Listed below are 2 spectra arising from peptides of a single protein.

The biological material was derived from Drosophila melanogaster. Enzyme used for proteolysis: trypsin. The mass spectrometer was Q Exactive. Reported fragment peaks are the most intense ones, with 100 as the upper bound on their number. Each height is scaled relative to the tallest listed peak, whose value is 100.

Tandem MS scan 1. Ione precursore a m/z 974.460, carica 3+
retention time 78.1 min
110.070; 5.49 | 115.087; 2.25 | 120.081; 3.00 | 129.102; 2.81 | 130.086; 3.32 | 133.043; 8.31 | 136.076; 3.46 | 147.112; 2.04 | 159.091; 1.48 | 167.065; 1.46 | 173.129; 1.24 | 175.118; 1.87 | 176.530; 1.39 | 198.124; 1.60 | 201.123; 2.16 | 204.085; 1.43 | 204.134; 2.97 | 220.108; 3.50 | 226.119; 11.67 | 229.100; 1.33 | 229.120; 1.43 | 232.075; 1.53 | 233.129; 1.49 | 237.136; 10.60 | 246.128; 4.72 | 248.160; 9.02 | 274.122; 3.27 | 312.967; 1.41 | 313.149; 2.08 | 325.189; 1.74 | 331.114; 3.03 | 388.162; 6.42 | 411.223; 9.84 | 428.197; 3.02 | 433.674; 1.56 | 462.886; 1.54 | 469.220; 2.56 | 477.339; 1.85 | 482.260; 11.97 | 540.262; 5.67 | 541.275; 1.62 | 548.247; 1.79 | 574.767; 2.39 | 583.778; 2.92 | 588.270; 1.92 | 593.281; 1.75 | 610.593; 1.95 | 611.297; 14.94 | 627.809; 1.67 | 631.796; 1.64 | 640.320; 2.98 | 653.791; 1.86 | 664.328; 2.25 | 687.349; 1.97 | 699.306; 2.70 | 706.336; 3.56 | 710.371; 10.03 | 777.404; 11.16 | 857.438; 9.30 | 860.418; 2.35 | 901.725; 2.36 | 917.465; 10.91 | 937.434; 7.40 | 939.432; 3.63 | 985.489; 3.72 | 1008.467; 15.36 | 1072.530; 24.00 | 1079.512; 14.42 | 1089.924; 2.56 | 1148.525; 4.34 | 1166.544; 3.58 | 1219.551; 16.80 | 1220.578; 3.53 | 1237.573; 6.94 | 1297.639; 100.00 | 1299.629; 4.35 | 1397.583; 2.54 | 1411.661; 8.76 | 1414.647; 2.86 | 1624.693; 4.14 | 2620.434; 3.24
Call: VHPMAQLC(cam)AASAC(cam)LNPQSQFVEAYTK
Probability: 0.99
Not ruled out: none
Explained peaks:
110.07  imm(H)
120.08  imm(F)
129.10  y1-H2O
130.09  y1-NH3
133.04  imm(C(cam))
136.08  imm(Y)
147.11  y1
198.12  internal PQ-CO
201.12  internal VE-CO
226.12  internal PQ
229.10  internal PM
229.12  internal VE
232.08  internal C(cam)A
237.14  b2
246.13  internal LC(cam)-CO
248.16  y2
274.12  internal LC(cam)
313.15  internal PQS
325.19  internal LNP
388.16  internal C(cam)LN
411.22  y3
428.20  internal PMAQ
469.22  b8++
482.26  y4
540.26  b10++
541.28  internal PMAQL
574.77  b11-H2O++
583.78  b11++
593.28  y5-H2O
611.30  y5
640.32  y11-H2O++
664.33  b6
687.35  internal PQSQFV
699.31  b13++
706.34  y12++
710.37  y6
777.40  b7
857.44  y7
937.43  b8
985.49  y8
1008.47  b9
1072.53  y9
1079.51  b10
1148.53  b11-H2O
1166.54  b11
1219.55  b12-H2O
1220.58  b22++
1237.57  b12
1297.64  y11
1411.66  y12

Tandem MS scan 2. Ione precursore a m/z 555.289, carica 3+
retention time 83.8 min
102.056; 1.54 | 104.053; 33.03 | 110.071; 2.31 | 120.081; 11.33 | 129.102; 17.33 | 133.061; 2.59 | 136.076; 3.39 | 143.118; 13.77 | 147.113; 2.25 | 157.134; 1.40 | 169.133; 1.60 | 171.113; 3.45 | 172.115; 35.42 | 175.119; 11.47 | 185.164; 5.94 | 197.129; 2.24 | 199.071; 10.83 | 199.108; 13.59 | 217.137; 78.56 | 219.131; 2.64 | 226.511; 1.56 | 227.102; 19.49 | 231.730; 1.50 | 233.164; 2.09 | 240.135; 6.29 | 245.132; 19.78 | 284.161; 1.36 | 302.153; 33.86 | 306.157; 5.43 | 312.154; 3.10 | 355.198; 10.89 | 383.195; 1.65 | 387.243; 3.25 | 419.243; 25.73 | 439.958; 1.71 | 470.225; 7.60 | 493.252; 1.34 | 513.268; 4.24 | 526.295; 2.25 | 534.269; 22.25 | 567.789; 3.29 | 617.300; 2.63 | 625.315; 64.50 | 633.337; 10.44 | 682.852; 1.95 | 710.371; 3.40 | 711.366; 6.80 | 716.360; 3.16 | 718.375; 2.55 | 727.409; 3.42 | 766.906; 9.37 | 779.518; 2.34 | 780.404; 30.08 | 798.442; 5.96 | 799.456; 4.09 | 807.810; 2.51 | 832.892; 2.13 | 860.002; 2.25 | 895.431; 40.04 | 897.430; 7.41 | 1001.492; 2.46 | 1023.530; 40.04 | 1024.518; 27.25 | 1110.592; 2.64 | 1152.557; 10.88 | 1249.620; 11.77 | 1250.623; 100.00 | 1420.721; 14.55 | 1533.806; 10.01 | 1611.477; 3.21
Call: MLGLPEKDFVDLMR
Probability: 0.99
Not ruled out: none
Explained peaks:
102.06  imm(E)
104.05  imm(M)
120.08  imm(F)
143.12  internal LG-CO
171.11  internal LG
175.12  y1
199.11  internal PE-CO
217.14  a2
227.10  internal PE
245.13  b2
302.15  b3
306.16  y2
355.20  internal PEK
419.24  y3
470.23  internal PEKD
534.27  y4
567.79  y9-H2O++
625.32  y10++
633.34  y5
710.37  y12++
716.36  internal PEKDFV
766.91  y13++
780.40  y6
895.43  y7
1023.53  y8
1152.56  y9
1249.62  y10

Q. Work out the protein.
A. Citrate synthase (Cs2, Q95TZ4).

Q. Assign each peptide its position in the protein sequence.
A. VHPMAQLCAASACLNPQSQFVEAYTK (163-188), MLGLPEKDFVDLMR (244-257).

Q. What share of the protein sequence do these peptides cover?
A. The coverage comes to 40 of 478 residues, or 8%.